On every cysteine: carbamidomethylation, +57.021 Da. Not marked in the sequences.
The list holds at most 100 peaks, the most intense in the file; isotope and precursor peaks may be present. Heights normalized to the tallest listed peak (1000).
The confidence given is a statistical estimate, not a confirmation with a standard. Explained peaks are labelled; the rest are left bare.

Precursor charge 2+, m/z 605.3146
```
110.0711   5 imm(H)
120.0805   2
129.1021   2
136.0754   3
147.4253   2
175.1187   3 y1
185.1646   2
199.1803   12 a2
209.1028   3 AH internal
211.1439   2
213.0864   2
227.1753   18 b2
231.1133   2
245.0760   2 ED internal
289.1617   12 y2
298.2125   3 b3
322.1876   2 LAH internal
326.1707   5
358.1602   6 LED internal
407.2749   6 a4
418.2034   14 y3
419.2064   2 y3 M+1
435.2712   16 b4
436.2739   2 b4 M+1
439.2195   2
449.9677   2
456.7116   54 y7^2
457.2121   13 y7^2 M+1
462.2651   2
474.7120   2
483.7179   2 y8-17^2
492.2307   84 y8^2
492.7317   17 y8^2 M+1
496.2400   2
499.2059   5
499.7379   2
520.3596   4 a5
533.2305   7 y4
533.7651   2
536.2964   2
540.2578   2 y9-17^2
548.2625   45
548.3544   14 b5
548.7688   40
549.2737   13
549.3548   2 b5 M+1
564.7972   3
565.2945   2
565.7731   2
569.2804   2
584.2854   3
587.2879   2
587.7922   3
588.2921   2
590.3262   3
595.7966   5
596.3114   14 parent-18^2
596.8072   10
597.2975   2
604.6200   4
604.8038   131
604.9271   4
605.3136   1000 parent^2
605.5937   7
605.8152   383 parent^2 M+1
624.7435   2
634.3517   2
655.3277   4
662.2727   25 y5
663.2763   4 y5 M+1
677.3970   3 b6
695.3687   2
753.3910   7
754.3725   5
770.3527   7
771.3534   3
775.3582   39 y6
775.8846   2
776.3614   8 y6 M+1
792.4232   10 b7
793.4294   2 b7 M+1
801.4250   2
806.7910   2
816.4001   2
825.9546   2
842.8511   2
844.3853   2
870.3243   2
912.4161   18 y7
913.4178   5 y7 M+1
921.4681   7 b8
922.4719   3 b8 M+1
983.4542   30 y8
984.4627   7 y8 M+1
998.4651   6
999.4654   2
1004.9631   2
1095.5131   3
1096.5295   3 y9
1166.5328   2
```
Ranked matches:
1) ILAHLEDENR (99%)
PTMs: none; Molecular formula: C51H84N16O18; Monoisotopic mass: 1208.6149 Da; Precursor mass error: -0.3 ppm; Bonds covered: 9 of 9; Precursor neutral mass: 1208.615 Da

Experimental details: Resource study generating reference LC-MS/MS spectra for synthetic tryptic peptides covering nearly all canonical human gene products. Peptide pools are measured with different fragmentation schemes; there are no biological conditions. Acquired with HCD fragmentation. No biological sample was used; the peptides were synthesised.